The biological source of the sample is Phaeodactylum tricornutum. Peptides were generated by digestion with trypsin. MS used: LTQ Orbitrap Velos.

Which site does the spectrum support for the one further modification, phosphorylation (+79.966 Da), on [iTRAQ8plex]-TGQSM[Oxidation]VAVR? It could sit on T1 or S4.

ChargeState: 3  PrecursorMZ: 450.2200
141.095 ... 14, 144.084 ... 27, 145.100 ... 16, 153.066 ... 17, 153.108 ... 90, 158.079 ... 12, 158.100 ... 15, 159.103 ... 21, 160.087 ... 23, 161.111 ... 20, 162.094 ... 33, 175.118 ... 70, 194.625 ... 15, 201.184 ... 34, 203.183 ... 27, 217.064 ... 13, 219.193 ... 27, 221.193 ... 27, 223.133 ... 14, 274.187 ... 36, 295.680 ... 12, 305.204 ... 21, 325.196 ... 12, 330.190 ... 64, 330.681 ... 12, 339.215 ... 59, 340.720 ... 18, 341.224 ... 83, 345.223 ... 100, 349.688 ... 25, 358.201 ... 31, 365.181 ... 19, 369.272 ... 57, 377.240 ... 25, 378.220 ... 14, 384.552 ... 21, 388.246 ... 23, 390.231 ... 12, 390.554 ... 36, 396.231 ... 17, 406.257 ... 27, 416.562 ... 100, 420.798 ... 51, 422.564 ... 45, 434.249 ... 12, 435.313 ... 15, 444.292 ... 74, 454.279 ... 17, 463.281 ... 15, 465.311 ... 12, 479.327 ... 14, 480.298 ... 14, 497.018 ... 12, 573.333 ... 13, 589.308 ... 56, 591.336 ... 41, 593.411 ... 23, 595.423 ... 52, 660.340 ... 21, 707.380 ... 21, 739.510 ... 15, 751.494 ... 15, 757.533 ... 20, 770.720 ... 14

Site: S4. Peptide: [iTRAQ8plex]-TGQS[Phospho]M[Oxidation]VAVR. What is seen for b1 at 406.257 and b2 at 463.281 fits S4 and does not fit T1.

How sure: 90%
Other contenders: [iTRAQ8plex]-T[Phospho]GQSM[Oxidation]VAVR, 10%
Ions assigned for the leading candidate:
345.223  y3
444.292  y4
175.118  y1
591.336  b3
274.187  y2
406.257  b1
660.340  y6-98
463.281  b2
573.333  b3-18
330.681  y6-98(2+)